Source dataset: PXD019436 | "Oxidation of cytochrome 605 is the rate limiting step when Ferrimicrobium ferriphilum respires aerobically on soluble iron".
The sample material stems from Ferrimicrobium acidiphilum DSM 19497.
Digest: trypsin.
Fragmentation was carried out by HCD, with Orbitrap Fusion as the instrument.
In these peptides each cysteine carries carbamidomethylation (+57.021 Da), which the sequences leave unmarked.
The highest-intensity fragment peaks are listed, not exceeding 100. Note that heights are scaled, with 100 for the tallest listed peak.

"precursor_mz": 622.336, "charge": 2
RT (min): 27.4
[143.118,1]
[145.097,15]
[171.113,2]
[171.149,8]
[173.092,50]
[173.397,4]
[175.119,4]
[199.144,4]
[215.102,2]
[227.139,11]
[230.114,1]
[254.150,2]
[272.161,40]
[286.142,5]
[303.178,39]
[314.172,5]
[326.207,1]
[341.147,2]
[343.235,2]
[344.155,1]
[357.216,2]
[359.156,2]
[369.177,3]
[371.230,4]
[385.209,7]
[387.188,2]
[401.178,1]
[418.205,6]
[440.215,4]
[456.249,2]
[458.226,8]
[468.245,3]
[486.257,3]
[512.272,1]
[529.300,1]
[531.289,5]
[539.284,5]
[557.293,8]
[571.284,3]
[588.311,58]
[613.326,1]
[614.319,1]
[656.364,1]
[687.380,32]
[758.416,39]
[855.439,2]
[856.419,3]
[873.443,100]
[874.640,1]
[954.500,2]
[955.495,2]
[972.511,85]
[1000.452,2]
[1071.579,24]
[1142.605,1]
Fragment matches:
- y1 +R, 175.12
- y2 +Q, 303.18
- y3 +D, 418.21
- y4 +I, 531.29
- y5 +G, 588.31
- y6 +V, 687.38
- y7 +A, 758.42
- y8 +D, 873.44
- y9 +V, 972.51
- y10 +V, 1071.58
- b2 +TA, 173.09
- b3 +V, 272.16
- b4 +V, 371.23
- b5 +D, 486.26
- b6 +A, 557.29
- b7 +V, 656.36
- y3-NH3, 401.18
- y5-NH3, 571.28
- y8-H2O, 855.44
- y8-NH3, 856.42
- y9-H2O, 954.50
- b3-H2O, 254.15
- b5-H2O, 468.25
- b6-H2O, 539.28
- a2, 145.10
- a4, 343.24
- a6, 529.30
- p-H2O(2+), 613.33
- int AV-CO, 143.12
- int AV, 171.11
- int VV-CO, 171.15
- int VV, 199.14
- int VD, 215.10
- int VDA, 286.14
- int VVD, 314.17
- int AVVD, 385.21
Top candidate: TAVVDAVGIDQR
Confidence in the match: 99%
Calculated monoisotopic mass: 1242.6568 Da
Matched intensity: 92%
Cleavages seen: 10 of 11
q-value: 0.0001
From protein: Bifunctional protein PyrR (pyrR, A0A0D8FSU6)
Measured neutral mass: 1242.657 Da
Stretches of unproven order: T1-A2